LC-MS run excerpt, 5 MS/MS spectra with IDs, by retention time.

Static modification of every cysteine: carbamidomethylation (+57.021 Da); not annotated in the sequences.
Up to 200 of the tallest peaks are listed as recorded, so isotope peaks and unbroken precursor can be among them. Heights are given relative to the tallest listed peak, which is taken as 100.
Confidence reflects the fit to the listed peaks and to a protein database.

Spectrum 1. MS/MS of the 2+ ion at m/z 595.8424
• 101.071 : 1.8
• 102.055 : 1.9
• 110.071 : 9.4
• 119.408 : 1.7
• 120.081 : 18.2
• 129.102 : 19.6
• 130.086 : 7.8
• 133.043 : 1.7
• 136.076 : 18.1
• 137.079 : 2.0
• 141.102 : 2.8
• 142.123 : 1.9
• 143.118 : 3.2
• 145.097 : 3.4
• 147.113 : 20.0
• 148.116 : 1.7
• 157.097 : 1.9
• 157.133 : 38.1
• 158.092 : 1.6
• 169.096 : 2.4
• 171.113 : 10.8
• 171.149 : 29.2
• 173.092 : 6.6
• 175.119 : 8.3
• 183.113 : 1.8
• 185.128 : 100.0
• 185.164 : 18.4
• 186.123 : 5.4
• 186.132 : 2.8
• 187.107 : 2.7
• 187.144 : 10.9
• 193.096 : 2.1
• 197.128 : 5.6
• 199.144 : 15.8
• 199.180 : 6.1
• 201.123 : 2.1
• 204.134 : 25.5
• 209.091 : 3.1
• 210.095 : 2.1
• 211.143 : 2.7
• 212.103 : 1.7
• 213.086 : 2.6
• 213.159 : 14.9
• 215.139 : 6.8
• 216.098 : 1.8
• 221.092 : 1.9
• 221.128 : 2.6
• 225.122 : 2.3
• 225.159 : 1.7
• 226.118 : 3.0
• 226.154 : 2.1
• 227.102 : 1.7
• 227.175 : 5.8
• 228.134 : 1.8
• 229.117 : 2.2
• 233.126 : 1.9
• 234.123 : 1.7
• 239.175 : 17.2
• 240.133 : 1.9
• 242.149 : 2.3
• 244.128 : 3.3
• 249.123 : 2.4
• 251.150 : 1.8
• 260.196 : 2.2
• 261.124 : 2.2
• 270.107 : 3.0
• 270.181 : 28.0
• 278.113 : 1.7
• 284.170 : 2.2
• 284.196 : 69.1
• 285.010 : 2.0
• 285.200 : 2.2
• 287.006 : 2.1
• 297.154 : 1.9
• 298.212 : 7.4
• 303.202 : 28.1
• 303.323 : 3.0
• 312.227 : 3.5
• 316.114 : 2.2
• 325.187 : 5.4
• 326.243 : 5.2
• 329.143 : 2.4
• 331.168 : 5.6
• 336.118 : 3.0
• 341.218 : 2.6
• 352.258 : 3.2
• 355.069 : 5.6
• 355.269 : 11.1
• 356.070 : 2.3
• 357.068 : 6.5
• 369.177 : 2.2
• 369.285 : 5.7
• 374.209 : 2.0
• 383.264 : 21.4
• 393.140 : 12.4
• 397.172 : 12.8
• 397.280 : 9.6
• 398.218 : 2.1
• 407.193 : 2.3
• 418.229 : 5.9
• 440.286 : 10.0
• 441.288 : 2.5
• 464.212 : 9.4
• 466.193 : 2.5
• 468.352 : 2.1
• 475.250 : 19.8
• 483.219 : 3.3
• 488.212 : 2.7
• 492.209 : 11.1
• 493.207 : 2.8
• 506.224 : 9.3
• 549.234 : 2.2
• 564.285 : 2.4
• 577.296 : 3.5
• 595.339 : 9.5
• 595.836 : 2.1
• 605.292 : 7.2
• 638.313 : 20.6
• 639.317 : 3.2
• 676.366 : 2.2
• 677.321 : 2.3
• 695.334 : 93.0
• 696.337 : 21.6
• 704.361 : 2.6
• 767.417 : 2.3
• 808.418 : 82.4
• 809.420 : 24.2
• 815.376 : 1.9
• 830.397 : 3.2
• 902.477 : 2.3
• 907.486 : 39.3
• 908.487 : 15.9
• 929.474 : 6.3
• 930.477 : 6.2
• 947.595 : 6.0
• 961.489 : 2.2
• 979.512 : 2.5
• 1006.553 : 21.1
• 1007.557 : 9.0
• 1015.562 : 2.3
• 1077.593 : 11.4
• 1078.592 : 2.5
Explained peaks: y1 +K (147.113) | y2 +G (204.134) | y3 +V (303.202) | y4 +D (418.229) | y5 +G (475.250) | y6 +Y (638.313) | y7 +G (695.334) | y8 +L (808.418) | y9 +V (907.486) | y10 +V (1006.553) | y11 +A (1077.593) | b2 +IA (185.128) | b3 +V (284.196) | b4 +V (383.264) | y1-18 (129.102) | y1-17 (130.086) | y2-18 (186.123) | y2-17 (187.107) | y7-18 (677.321) | a2 (157.133) | a4 (355.269) | int(AV-28) (143.118) | int(VG) (157.097) | int(AV) (171.113) | int(VV-28) (171.149) | int(VL-28) (185.164) | int(GY-28) (193.096) | int(VV) (199.144) | int(VL) (213.159) | int(GY) (221.092) | int(AVV) (270.181) | int(GYG) (278.113) | int(VVL) (312.227) | int(GDVG) (329.143) | int(YGD) (336.118) | int(GYGD) (393.140) | imm. Y (136.076) | imm. Y isotope (137.079) | y1 isotope (148.116) | b2 isotope (186.132) | b3 isotope (285.200) | y6 isotope (639.317) | y7 isotope (696.337) | y8 isotope (809.420) | y9 isotope (908.487) | y10 isotope (1007.557) | y11 isotope (1078.592)
Peptide candidates:
#1 IAVVLGYGDVGK 99%
Molecular formula: C55H91N13O16
Matched intensity: 70%
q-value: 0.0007
Order not shown by the fragments: none

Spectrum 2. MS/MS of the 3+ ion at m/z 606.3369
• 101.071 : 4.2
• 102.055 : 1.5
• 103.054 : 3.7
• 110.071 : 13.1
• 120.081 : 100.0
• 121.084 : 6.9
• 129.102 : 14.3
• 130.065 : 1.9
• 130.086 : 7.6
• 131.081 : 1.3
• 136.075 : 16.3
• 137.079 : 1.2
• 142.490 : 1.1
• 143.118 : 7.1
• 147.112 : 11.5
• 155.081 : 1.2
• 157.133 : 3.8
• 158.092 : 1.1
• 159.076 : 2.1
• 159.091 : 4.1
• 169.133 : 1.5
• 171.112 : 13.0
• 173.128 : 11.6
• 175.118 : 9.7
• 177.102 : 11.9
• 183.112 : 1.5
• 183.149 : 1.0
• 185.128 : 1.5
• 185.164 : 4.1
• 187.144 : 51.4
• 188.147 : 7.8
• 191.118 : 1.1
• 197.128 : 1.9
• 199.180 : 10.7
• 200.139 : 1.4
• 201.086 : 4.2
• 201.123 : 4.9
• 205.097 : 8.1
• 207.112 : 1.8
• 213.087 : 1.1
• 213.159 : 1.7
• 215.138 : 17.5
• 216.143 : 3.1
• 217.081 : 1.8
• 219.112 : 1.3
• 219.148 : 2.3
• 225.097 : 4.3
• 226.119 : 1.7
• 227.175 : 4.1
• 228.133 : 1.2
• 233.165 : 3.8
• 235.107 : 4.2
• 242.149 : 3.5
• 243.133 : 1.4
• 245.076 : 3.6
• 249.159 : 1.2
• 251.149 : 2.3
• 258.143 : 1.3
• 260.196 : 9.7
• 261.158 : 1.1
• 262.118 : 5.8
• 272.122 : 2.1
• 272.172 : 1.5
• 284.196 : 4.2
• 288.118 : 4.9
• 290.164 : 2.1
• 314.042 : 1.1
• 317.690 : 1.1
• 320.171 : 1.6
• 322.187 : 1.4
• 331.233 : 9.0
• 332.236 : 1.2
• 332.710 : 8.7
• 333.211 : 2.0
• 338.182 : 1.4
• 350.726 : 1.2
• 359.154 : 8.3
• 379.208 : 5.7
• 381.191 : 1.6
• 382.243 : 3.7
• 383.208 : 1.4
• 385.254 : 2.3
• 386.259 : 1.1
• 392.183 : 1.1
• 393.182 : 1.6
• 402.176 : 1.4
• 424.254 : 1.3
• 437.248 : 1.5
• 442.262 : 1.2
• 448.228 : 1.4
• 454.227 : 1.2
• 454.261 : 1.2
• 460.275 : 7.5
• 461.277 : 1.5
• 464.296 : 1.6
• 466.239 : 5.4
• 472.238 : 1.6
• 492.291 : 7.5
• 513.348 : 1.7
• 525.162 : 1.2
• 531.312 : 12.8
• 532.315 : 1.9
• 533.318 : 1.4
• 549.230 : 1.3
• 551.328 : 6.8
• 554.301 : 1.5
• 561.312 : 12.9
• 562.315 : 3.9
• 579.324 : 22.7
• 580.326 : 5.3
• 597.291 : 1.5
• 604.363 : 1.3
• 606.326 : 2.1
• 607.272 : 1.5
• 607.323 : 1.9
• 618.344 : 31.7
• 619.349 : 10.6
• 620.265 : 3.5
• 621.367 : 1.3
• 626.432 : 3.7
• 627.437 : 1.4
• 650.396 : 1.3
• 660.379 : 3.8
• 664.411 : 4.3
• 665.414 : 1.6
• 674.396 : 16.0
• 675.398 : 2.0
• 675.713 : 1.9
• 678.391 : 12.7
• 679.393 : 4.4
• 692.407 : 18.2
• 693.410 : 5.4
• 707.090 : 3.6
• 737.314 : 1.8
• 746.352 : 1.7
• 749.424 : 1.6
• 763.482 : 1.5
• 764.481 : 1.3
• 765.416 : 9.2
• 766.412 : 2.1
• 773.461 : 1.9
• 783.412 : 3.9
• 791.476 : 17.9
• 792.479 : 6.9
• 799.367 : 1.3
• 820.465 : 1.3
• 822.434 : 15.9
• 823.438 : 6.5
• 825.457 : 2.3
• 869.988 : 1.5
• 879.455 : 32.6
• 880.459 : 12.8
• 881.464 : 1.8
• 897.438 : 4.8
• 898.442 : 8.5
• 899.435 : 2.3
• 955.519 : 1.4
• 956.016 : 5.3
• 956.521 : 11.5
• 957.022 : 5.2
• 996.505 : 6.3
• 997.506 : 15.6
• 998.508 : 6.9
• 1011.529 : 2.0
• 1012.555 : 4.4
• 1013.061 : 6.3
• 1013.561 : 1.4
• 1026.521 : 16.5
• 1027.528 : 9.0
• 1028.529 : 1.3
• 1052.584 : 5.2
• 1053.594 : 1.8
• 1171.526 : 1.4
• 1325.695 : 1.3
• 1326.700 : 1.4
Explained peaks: y1 +K (147.112) | y2 +L (260.196) | y3 +A (331.233) | y4 +E (460.275) | y5 +A (531.312) | y6 +S (618.344) | y7 +F (765.416) | y7^2 (383.208) | y8 +G (822.434) | y9 +G (879.455) | y10 +F (1026.521) | y13 +SIV (1325.695) | b2 +IG (171.112) | b3 +A (242.149) | b5 +IH (492.291) | b6 +S (579.324) | b6^2 (290.164) | b7 +I (692.407) | b8 +V (791.476) | b11 +FGG (1052.584) | y1-18 (129.102) | y1-17 (130.086) | y4-18 (442.262) | b6-18 (561.312) | b7-18 (674.396) | b8-18 (773.461) | a2 (143.118) | a5 (464.296) | a6 (551.328) | a7 (664.411) | a8 (763.482) | int(SA-28) (131.081) | int(AI-28) (157.133) | int(SA) (159.076) | int(SI-28) (173.128) | int(FG-28) (177.102) | int(SI-18) (183.112) | int(AI) (185.128) | int(IV-28) (185.164) | int(AE) (201.086) | int(SI) (201.123) | int(FG) (205.097) | int(FS-28) (207.112) | int(IV) (213.159) | int(HS) (225.097) | int(FS) (235.107) | int(IH) (251.149) | int(FGG) (262.118) | int(AEA) (272.122) | int(SAE) (288.118) | int(IHS-18) (320.171) | int(AIH) (322.187) | int(IHS) (338.182) | int(SAEA) (359.154) | int(GAIH) (379.208) | int(HSIV) (437.248) | imm. E (102.055) | imm. H (110.071) | imm. F (120.081) | imm. F isotope (121.084) | y3 isotope (332.236) | y4 isotope (461.277) | y5 isotope (532.315) | b6-18 isotope (562.315) | b6 isotope (580.326) | y6 isotope (619.349) | a7 isotope (665.414) | b7-18 isotope (675.398) | b7 isotope (693.410) | a8 isotope (764.481) | b8 isotope (792.479) | y8 isotope (823.438) | y9 isotope (880.459) | y9 2nd isotope (881.464) | y10 isotope (1027.528) | y10 2nd isotope (1028.529) | b11 isotope (1053.594) | y13 isotope (1326.700)
Peptide candidates:
#1 IGAIHSIVFGGFSAEALK 98%
Molecular formula: C85H133N21O23
Matched intensity: 63%
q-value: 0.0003
Order not shown by the fragments: I1-G2, I4-H5

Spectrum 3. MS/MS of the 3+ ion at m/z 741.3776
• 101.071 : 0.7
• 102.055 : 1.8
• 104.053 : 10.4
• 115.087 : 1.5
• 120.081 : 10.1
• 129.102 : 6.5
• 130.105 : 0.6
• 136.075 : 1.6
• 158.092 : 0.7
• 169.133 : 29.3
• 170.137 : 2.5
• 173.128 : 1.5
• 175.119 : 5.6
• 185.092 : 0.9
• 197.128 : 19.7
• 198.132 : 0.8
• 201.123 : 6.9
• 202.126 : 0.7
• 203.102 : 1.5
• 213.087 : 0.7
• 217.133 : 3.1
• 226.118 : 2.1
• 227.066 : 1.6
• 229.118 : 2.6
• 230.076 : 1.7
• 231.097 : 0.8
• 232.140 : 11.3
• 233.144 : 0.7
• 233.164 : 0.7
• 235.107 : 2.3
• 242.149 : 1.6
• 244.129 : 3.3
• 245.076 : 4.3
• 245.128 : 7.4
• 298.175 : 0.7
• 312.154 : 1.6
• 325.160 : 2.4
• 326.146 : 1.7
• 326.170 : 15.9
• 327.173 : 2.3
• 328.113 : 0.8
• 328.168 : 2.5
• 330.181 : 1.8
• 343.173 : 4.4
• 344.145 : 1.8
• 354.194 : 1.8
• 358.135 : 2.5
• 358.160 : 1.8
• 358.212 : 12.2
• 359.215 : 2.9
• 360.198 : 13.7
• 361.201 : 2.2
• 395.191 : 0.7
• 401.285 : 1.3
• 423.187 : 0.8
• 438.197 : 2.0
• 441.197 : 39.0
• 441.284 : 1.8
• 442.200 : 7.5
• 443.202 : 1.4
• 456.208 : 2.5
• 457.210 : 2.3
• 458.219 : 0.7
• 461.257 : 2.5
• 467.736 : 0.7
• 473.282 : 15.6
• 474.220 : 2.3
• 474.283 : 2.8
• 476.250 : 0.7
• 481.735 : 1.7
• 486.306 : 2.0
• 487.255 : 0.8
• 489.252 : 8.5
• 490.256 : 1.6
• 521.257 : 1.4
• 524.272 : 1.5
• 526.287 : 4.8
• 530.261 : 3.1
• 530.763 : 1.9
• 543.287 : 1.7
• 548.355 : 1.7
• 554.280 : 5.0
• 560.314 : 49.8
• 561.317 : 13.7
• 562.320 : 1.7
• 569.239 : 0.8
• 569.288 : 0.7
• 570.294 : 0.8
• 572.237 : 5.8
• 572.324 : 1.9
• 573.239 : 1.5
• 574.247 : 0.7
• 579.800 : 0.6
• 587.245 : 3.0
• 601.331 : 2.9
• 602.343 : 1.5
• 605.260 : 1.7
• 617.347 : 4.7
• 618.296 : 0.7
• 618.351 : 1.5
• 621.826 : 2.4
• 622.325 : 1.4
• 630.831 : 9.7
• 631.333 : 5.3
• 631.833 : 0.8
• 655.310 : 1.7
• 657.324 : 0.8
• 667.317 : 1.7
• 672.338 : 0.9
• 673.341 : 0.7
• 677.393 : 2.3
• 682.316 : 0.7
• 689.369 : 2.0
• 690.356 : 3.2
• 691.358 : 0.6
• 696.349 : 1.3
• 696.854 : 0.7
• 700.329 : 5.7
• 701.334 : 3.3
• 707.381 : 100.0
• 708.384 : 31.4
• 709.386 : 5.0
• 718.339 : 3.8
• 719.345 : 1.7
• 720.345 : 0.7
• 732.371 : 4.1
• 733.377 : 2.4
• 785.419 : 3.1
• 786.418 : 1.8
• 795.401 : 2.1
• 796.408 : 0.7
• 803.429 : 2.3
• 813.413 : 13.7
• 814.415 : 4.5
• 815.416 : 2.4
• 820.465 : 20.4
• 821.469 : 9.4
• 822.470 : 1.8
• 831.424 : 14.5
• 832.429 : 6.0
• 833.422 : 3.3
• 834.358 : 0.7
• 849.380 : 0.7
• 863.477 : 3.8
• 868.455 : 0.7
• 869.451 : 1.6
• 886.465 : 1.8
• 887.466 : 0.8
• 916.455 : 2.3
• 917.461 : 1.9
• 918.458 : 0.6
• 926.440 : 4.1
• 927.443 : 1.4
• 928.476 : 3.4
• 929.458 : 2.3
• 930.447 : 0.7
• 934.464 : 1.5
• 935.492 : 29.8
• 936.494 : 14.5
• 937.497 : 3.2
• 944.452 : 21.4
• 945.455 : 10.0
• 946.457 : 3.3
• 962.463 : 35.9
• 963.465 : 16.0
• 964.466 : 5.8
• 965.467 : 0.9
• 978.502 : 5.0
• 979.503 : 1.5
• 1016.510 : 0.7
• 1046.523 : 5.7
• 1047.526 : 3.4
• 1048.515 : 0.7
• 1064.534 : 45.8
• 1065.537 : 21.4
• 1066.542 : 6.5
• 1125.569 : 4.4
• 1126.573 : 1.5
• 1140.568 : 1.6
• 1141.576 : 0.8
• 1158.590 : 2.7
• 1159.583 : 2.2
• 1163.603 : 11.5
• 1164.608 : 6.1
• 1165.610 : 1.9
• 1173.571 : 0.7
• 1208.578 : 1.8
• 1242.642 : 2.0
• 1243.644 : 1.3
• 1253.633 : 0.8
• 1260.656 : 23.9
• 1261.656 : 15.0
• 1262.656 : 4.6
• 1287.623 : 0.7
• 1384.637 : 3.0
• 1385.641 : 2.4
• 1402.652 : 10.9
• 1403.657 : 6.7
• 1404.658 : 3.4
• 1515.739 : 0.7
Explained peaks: y1 +R (175.119) | y2 +G (232.140) | y3 +Q (360.198) | y4 +I (473.282) | y5 +S (560.314) | y6 +F (707.381) | y6^2 (354.194) | y7 +I (820.465) | y8 +D (935.492) | y9 +E (1064.534) | y10 +V (1163.603) | y11 +P (1260.656) | y11^2 (630.831) | y12^2 +M (696.349) | b2 +ET (231.097) | b4 +DK (474.220) | b6 +PF (718.339) | b7 +L (831.424) | b8 +M (962.463) | b8^2 (481.735) | b9^2 +P (530.261) | b10 +V (1158.590) | b10^2 (579.800) | b11 +E (1287.623) | b12 +D (1402.652) | b13 +I (1515.739) | y1-17 (158.092) | y3-17 (343.173) | y5-17 (543.287) | y6-18 (689.369) | y6-17 (690.356) | y9-18 (1046.523) | y11-18 (1242.642) | y11-18^2 (621.826) | b2-18 (213.087) | b3-18 (328.113) | b4-18 (456.208) | b6-18 (700.329) | b7-18 (813.413) | b8-18 (944.452) | b9-18^2 (521.257) | b10-18 (1140.568) | b12-18 (1384.637) | a1 (102.055) | a2 (203.102) | a7 (803.429) | a8 (934.464) | int(PV-28) (169.133) | int(SI-28) (173.128) | int(PV) (197.128) | int(SI) (201.123) | int(PF-28) (217.133) | int(ED-18) (227.066) | int(VE) (229.118) | int(FS) (235.107) | int(IQ) (242.149) | int(DK) (244.129) | int(ED) (245.076) | int(PF) (245.128) | int(PVE) (326.170) | int(MPV) (328.168) | int(VED) (344.145) | int(EDI) (358.160) | int(PFL) (358.212) | int(PVED) (441.197) | int(MPVE) (457.210) | int(FSIQ) (476.250) | int(KPFL) (486.306) | int(PFLM) (489.252) | int(PVEDI) (554.280) | imm. Q (101.071) | imm. M (104.053) | imm. F (120.081) | int(PV-28) isotope (170.137) | int(PV) isotope (198.132) | int(SI) isotope (202.126) | y2 isotope (233.144) | int(PVE) isotope (327.173) | int(PFL) isotope (359.215) | y3 isotope (361.201) | int(PVED) isotope (442.200) | int(PVED) 2nd isotope (443.202) | y4 isotope (474.283) | int(PFLM) isotope (490.256) | b9^2 isotope (530.763) | y5 isotope (561.317) | y5 2nd isotope (562.320) | y11-18^2 isotope (622.325) | y11^2 isotope (631.333) | y11^2 2nd isotope (631.833) | y6-17 isotope (691.358) | y12^2 isotope (696.854) | b6-18 isotope (701.334) | y6 isotope (708.384) | y6 2nd isotope (709.386) | b6 isotope (719.345) | b6 2nd isotope (720.345) | b7-18 isotope (814.415) | b7-18 2nd isotope (815.416) | y7 isotope (821.469) | y7 2nd isotope (822.470) | b7 isotope (832.429) | y8 isotope (936.494) | y8 2nd isotope (937.497) | b8-18 isotope (945.455) | b8-18 2nd isotope (946.457) | b8 isotope (963.465) | b8 2nd isotope (964.466) | b8 3rd isotope (965.467) | y9-18 isotope (1047.526) | y9 isotope (1065.537) | y9 2nd isotope (1066.542) | b10-18 isotope (1141.576) | y10 isotope (1164.608) | y10 2nd isotope (1165.610) | y11-18 isotope (1243.644) | y11 isotope (1261.656) | y11 2nd isotope (1262.656) | b12-18 isotope (1385.641) | b12 isotope (1403.657) | b12 2nd isotope (1404.658)
Peptide candidates:
#1 ETDKPFLMPVEDIFSIQGR 98%
Molecular formula: C100H156N24O31S
Matched intensity: 87%
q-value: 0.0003
Order not shown by the fragments: E1-T2, D3-K4, P5-F6

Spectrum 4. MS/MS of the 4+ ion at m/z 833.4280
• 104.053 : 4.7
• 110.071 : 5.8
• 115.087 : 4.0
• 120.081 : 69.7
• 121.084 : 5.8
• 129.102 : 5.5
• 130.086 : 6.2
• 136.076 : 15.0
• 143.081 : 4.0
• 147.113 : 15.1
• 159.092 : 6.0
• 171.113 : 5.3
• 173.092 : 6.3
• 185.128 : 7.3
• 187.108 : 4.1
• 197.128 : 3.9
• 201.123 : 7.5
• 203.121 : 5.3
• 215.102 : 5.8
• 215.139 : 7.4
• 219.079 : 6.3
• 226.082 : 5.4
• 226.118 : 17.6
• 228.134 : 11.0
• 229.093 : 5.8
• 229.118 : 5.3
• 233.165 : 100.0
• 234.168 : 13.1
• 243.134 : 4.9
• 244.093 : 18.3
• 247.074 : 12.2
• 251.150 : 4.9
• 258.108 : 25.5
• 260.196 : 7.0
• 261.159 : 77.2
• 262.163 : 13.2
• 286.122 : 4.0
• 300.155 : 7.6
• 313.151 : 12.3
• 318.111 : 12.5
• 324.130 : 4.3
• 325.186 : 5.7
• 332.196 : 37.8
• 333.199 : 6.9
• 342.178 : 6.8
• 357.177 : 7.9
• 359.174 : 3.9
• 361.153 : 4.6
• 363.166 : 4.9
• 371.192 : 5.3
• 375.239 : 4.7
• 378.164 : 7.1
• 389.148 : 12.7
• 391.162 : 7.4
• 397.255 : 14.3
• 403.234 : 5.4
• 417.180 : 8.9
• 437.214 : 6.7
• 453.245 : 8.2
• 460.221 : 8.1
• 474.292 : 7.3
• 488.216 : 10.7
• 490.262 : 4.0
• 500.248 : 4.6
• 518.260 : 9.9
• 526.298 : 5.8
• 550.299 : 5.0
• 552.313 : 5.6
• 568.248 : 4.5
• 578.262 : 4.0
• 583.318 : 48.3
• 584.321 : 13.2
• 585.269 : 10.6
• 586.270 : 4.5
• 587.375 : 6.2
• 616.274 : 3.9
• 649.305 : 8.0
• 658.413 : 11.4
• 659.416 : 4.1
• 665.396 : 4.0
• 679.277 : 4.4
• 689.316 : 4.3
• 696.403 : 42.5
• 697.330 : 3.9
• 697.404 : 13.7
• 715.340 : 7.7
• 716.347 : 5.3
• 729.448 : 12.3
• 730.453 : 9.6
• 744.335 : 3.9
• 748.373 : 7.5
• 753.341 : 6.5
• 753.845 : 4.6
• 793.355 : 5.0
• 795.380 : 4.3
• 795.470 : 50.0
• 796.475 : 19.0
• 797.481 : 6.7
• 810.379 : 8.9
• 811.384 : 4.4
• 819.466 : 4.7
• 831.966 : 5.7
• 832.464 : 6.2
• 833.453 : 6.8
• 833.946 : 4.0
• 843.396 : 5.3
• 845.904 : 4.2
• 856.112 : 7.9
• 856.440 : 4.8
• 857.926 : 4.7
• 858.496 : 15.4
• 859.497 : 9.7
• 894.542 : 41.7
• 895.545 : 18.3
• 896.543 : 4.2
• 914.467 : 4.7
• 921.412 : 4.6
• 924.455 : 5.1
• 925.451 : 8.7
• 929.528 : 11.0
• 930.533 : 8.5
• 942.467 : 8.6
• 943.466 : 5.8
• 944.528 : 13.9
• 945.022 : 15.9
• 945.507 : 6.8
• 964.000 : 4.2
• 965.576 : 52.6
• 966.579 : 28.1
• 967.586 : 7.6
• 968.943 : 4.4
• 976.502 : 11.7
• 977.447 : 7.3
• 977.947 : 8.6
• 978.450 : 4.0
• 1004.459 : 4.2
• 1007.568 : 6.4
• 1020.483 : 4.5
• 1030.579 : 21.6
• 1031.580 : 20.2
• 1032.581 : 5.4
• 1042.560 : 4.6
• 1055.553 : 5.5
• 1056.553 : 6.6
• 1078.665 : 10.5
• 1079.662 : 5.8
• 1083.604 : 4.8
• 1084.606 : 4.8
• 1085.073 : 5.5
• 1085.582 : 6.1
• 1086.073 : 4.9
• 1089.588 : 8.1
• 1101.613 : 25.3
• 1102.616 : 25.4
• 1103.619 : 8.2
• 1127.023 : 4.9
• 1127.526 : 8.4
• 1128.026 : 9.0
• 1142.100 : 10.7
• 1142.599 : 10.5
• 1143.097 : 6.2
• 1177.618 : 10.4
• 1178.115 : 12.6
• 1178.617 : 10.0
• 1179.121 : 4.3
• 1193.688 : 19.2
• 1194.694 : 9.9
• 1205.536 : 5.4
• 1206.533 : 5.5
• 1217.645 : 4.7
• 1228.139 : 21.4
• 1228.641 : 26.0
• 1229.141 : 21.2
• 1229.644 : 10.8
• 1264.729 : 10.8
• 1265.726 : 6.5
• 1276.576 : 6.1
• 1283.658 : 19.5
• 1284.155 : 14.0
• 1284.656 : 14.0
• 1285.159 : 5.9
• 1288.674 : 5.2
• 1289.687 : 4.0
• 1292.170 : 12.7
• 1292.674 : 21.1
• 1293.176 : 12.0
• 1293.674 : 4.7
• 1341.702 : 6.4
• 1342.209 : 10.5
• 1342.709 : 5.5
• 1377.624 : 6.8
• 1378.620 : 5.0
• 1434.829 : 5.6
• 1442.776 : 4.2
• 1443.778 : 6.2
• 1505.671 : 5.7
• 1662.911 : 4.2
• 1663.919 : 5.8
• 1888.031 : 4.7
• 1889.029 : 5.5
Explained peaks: y1 +K (147.113) | y2 +L (260.196) | y3 +H (397.255) | y4 +E (526.298) | y5 +G (583.318) | y6 +L (696.403) | y7 +V (795.470) | y8 +V (894.542) | y9 +A (965.576) | y10 +I (1078.665) | y11 +D (1193.688) | y12 +A (1264.729) | y14 +GL (1434.829) | y16 +PM (1662.911) | y19 +PGA (1888.031) | y19^2 (944.528) | y22^2 +SGH (1085.073) | y23^2 +N (1142.100) | y24^2 +A (1177.618) | y25^2 +T (1228.139) | y26^2 +Q (1292.170) | y27^2 +V (1341.702) | b2 +FL (261.159) | b3 +A (332.196) | b4 +A (403.234) | b5 +D (518.260) | b6 +M (649.305) | b7 +V (748.373) | b20^2 (977.447) | b23^2 +LAD (1127.023) | y1-18 (129.102) | y1-17 (130.086) | y9-18^2 (474.292) | y26-17^2 (1283.658) | b5-18 (500.248) | b20-17^2 (968.943) | a2 (233.165) | a4 (375.239) | a5 (490.262) | int(AA-28) (115.087) | int(AA) (143.081) | int(GL) (171.113) | int(TA) (173.092) | int(LA) (185.128) | int(DI-28) (201.123) | int(DM-28) (219.079) | int(PGA) (226.118) | int(VQ) (228.134) | int(DI) (229.118) | int(DM) (247.074) | int(HL) (251.150) | int(AAD) (258.108) | int(PMG) (286.122) | int(LAD) (300.155) | int(ADM) (318.111) | int(GEH) (324.130) | int(GLAD) (357.177) | int(MVQ) (359.174) | int(LAAD) (371.192) | int(AADM) (389.148) | int(ADMV) (417.180) | int(LGEH) (437.214) | int(MVQT) (460.221) | int(PMGLAD) (585.269) | imm. M (104.053) | imm. H (110.071) | imm. F (120.081) | imm. F isotope (121.084) | a2 isotope (234.168) | b2 isotope (262.163) | b3 isotope (333.199) | y5 isotope (584.321) | int(PMGLAD) isotope (586.270) | y6 isotope (697.404) | y7 isotope (796.475) | y7 2nd isotope (797.481) | y8 isotope (895.545) | y8 2nd isotope (896.543) | y19^2 isotope (945.022) | y9 isotope (966.579) | y9 2nd isotope (967.586) | b20^2 isotope (977.947) | b20^2 2nd isotope (978.450) | y10 isotope (1079.662) | y22^2 isotope (1085.582) | b23^2 isotope (1127.526) | b23^2 2nd isotope (1128.026) | y23^2 isotope (1142.599) | y23^2 2nd isotope (1143.097) | y24^2 isotope (1178.115) | y24^2 2nd isotope (1178.617) | y24^2 3rd isotope (1179.121) | y11 isotope (1194.694) | y25^2 isotope (1228.641) | y25^2 2nd isotope (1229.141) | y25^2 3rd isotope (1229.644) | y12 isotope (1265.726) | y26-17^2 isotope (1284.155) | y26-17^2 2nd isotope (1284.656) | y26-17^2 3rd isotope (1285.159) | y26^2 isotope (1292.674) | y26^2 2nd isotope (1293.176) | y26^2 3rd isotope (1293.674) | y27^2 isotope (1342.209) | y27^2 2nd isotope (1342.709) | y16 isotope (1663.919) | y19 isotope (1889.029)
Peptide candidates:
#1 FLAADMVQTANSGHPGAPMGLADIAVVLGEHLK 99%
Molecular formula: C147H236N40O44S2
Matched intensity: 69%
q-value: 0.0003
Order not shown by the fragments: F1-L2, S12-H14, P15-A17, P18-M19

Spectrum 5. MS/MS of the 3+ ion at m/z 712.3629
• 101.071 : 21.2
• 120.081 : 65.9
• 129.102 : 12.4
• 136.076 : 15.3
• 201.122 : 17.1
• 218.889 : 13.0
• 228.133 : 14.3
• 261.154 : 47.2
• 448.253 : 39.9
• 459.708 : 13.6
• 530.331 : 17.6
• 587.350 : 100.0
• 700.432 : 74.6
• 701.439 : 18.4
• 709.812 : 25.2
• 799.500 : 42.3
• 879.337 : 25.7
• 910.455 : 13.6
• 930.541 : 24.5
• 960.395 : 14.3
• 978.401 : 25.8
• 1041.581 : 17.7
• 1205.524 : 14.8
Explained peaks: y2 +NK (261.154) | y5 +GLV (530.331) | y6 +G (587.350) | y7 +L (700.432) | y8 +V (799.500) | y9 +M (930.541) | b2 +VT (201.122) | b8 (879.337) | b9 +V (978.401) | b11 +VQ (1205.524) | y1-18 (129.102) | y10-17 (1041.581) | b9-18 (960.395) | int(VQ) (228.133) | imm. Q (101.071) | y7 isotope (701.439)
Peptide candidates:
#1 VTDSETMDVVQMVLGGLVNK 99%
Molecular formula: C90H155N23O32S2
Matched intensity: 72%
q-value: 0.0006
Order not shown by the fragments: V1-T2, D3-D8, V10-Q11, G16-V18, N19-K20

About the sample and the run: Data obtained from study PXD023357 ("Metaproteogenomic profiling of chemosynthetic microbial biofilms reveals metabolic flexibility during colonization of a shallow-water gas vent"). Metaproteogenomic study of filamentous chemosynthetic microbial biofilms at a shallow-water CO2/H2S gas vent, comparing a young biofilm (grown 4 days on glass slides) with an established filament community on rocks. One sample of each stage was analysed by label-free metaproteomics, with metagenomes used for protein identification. Proteins extracted in Laemmli buffer with DTT, sonication, 95 °C, then urea; SDS-PAGE in-gel tryptic digest; label-free nanoLC-MS/MS on C18 with Q Exactive HF, data-dependent top-20 HCD; X!Tandem search against metagenomes. Sample conditions: organism: microbial mat metagenome (Epsilon- and Gammaproteobacteria); material: filamentous microbial biofilm; setting: shallow-water marine gas vent, about 3 m depth; extract: total protein, Laemmli buffer and urea, in-gel trypsin digest; method: label-free nanoLC-MS/MS, C18, Q Exactive HF, data-dependent acquisition. Proteolysis: trypsin.